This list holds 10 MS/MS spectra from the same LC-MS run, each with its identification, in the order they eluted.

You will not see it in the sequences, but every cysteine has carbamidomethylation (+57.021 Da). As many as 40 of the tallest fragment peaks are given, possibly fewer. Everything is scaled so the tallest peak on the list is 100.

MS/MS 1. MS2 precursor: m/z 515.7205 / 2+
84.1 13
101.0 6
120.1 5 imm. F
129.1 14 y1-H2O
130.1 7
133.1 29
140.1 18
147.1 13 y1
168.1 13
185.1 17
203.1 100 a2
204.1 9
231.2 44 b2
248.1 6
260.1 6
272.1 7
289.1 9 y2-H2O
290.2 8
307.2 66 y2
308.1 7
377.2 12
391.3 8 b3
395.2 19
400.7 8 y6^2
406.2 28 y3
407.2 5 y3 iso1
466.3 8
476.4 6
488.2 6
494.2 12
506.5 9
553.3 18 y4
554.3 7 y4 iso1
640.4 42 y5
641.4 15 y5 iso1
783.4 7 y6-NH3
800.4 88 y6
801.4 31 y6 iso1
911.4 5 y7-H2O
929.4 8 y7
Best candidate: TECSFVCK, confident, 99%
Modified residues: only the fixed ones
Elemental formula: C42H67N11O15S2
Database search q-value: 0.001
Organism: Toxoplasma gondii
Observed mass: 1029.426 Da
Stretches of unproven order: none

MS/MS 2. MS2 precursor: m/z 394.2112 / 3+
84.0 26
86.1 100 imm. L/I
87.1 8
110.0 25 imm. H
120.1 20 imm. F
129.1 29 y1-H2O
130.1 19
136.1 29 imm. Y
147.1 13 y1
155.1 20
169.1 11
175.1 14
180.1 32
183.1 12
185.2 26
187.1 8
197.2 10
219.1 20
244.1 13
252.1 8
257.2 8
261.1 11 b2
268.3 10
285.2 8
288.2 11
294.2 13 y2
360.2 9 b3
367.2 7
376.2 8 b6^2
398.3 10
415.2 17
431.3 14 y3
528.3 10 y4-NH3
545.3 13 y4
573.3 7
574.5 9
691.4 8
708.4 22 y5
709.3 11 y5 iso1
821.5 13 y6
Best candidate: LM[Oxidation]VIYNHFK, confident, 99%
Modified residues: oxidation on M2
Elemental formula: C56H85N13O13S
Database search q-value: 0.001
Organism: Toxoplasma gondii
Observed mass: 1179.612 Da
Stretches of unproven order: L1-M2

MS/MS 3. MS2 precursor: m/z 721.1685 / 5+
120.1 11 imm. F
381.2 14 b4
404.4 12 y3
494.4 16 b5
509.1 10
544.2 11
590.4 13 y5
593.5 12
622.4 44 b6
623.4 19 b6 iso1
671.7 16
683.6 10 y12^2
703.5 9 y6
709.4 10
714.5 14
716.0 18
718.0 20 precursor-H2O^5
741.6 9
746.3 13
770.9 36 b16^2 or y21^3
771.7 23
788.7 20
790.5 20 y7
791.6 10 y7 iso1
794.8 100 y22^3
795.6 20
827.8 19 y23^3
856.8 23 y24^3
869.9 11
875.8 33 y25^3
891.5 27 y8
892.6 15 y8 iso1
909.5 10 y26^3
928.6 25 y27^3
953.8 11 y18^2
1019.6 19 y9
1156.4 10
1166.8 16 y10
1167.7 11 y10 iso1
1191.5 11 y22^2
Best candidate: ATHALQPTGTGSVAFTRPGQGSNAQFQTSLADKTR, confident, 99%
Modified residues: none
Elemental formula: C153H245N49O52
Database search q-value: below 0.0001
Organism: Toxoplasma gondii
Observed mass: 3600.806 Da
Stretches of unproven order: A1-A4, P7-T8, A14-R17, P18-N23, A24-Q25, A31-D32, K33-R35

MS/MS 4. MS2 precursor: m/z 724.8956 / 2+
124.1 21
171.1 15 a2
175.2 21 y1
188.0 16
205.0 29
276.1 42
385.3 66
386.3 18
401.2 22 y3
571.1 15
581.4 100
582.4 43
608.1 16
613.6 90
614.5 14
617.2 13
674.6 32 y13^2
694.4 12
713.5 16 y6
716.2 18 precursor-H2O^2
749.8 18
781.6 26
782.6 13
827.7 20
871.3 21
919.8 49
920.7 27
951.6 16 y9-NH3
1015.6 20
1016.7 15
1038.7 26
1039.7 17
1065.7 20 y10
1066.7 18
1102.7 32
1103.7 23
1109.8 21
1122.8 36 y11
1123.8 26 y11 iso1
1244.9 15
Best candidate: TPQGPAALQALPER, fairly confident, 90%
Modified residues: none
Elemental formula: C63H105N19O20
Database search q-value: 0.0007
Organism: Toxoplasma gondii
Observed mass: 1447.777 Da
Stretches of unproven order: P2-Q3, P5-L8, Q9-L11, P12-E13

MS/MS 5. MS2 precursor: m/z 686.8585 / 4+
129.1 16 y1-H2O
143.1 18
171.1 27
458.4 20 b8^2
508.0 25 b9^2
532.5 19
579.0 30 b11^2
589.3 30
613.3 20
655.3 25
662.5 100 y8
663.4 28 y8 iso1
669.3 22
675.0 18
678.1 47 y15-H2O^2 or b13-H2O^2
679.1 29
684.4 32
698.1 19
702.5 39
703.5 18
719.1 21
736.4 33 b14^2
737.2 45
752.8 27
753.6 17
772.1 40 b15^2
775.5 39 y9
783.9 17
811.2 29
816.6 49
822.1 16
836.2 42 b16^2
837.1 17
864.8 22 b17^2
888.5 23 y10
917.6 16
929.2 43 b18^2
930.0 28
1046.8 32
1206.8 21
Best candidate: HRPVAPPCVAASEVAQGEILGATGGATK, fairly confident, 90%
Modified residues: only the fixed ones
Elemental formula: C117H194N36O38S
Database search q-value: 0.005
Organism: Toxoplasma gondii
Observed mass: 2743.405 Da
Stretches of unproven order: H1-C8, S12-V14, G21-K28

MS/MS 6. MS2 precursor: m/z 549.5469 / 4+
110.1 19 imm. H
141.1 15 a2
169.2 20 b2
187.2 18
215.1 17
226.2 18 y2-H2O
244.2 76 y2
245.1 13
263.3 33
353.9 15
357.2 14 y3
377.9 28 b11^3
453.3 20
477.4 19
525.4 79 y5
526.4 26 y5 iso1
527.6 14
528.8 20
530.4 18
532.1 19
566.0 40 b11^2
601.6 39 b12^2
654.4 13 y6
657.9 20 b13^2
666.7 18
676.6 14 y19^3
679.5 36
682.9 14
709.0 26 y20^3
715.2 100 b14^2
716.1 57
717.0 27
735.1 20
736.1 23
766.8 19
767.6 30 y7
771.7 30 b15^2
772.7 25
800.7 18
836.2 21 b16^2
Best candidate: APAM[Oxidation]HELGGIHALNLEPALPK, confident, 99%
Modified residues: oxidation on M4
Elemental formula: C98H159N27O28S
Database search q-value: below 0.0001
Organism: Toxoplasma gondii
Observed mass: 2194.158 Da
Stretches of unproven order: A3-H11, P17-A18, P20-K21

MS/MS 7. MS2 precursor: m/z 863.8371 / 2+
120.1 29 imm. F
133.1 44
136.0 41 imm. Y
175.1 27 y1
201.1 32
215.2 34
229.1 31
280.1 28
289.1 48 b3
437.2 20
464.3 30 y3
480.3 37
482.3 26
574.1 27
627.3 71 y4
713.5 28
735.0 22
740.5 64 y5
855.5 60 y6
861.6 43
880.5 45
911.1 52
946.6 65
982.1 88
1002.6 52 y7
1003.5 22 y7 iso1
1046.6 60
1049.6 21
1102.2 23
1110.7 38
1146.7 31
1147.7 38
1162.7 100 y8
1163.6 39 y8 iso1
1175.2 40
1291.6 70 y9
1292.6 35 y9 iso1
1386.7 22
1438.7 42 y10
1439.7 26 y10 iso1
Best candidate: AGCFECFDIYCER, confident, 99%
Modified residues: only the fixed ones
Elemental formula: C73H103N19O24S3
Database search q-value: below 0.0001
Organism: Toxoplasma gondii
Observed mass: 1725.660 Da
Stretches of unproven order: A1-C3, C11-E12

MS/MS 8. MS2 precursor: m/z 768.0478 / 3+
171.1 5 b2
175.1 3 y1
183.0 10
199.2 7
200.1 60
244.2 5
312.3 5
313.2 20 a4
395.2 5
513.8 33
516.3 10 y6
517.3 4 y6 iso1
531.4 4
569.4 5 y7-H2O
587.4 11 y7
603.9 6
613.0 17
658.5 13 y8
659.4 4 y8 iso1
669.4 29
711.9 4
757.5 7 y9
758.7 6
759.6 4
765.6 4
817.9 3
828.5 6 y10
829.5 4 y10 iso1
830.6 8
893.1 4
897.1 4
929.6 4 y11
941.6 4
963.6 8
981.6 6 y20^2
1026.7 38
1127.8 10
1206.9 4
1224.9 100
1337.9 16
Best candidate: GLIGDCDLQVACATAVAAGAAAAR, fairly confident, 90%
Modified residues: only the fixed ones
Elemental formula: C94H160N30O33S2
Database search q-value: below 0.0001
Organism: Toxoplasma gondii
Observed mass: 2301.122 Da
Stretches of unproven order: G1-L2, I3-G4, D5-A13, G19-A23

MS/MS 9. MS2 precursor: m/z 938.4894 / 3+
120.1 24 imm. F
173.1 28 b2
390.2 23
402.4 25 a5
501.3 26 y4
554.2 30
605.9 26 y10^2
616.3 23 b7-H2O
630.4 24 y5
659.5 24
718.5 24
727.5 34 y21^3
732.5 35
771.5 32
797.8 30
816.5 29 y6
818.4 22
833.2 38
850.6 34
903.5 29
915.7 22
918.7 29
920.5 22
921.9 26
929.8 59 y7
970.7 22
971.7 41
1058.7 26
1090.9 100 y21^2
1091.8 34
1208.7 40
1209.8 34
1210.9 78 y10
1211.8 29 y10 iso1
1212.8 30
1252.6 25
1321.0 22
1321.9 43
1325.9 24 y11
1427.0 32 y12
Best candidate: TAAGEGFPASLGGATVTDPAILWETPKR, fairly confident, 90%
Modified residues: none
Elemental formula: C126H197N33O40
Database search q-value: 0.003
Organism: Toxoplasma gondii
Observed mass: 2812.446 Da
Stretches of unproven order: T1-A2, A3-F7, P8-V16, P19-I21, T25-R28

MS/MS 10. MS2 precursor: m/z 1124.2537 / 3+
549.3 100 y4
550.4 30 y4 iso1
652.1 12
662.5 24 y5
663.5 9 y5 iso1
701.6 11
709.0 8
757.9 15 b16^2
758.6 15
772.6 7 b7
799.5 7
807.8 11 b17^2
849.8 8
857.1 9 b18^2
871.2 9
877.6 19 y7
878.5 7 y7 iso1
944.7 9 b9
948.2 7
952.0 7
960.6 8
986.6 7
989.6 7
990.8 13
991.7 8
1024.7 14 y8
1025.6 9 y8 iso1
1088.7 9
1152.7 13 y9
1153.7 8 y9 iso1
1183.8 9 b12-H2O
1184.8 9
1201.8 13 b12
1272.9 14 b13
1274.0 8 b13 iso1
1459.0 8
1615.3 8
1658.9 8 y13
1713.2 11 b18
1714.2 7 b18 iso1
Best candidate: VLPVILHGDASVAGQGVVYETLQM[Oxidation]SQLPNYR, fairly confident, 90%
Modified residues: oxidation on M24
Elemental formula: C150H240N40O46S
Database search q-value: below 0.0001
Organism: Toxoplasma gondii
Observed mass: 3369.739 Da
Stretches of unproven order: V1-H7, G8-D9, A10-V12, G14-G16, Y19-L22, S25-Q26, P28-R31

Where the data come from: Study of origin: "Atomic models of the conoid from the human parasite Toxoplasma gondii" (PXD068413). The sample was sourced from Toxoplasma gondii. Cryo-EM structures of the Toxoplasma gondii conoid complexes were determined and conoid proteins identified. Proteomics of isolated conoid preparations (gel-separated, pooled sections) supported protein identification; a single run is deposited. The digest was prepared with trypsin. Measurements were performed with Orbitrap Eclipse as the instrument. MS2 resolution: low (0.5 m/z tolerance).